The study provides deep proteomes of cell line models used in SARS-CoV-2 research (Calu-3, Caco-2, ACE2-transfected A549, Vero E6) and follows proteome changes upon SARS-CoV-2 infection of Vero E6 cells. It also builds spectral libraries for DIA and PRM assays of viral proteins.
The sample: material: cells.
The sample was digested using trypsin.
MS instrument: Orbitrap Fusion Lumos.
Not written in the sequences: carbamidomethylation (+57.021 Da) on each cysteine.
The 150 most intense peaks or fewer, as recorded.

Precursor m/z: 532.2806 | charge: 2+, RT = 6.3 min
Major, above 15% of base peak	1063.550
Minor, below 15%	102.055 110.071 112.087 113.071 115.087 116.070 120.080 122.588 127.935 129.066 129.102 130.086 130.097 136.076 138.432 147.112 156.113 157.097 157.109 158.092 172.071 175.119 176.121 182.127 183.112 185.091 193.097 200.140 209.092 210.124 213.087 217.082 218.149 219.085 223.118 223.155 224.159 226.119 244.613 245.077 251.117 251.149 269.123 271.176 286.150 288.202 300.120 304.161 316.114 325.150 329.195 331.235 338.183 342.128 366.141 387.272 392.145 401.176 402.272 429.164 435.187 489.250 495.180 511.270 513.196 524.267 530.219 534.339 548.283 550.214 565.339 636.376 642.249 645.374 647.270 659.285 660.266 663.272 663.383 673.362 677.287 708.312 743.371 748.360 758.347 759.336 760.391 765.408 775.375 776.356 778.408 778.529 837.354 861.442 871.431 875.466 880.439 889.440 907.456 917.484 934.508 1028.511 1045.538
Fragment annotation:
ion	m/z
y1	175.119
y2	288.202
y3	387.272
y4	534.339
y5	663.383
y6	778.408
y7	934.508
b2	286.150
b3	401.176
b4	530.219
b5	677.287
b6	776.356
b7	889.440
y1-H2O	157.109
y1-NH3	158.092
y2-NH3	271.176
y5-H2O	645.374
y6-H2O	760.391
y7-NH3	917.484
b2-NH3	269.123
b4-NH3	513.196
b5-NH3	660.266
b6-H2O	758.347
b6-NH3	759.336
b7-H2O	871.431
a1	102.055
a6	748.360
a7	861.442
precursor	1063.550
DEF internal	392.145
Imm-R-NH3	112.087
Imm-F	120.080
y1 iso1	176.121
Peptide: ERDEFVIR
Confidence: 0.99
Modified residues: none | Chemical formula: C46H74N14O15 | Calculated mass: 1062.5458 Da | Error: +0.8 ppm | Share of listed intensity explained: 78% | Backbone bonds with an ion: 7 of 7 | Neutral mass: 1062.547 Da | Stretches of unproven order: none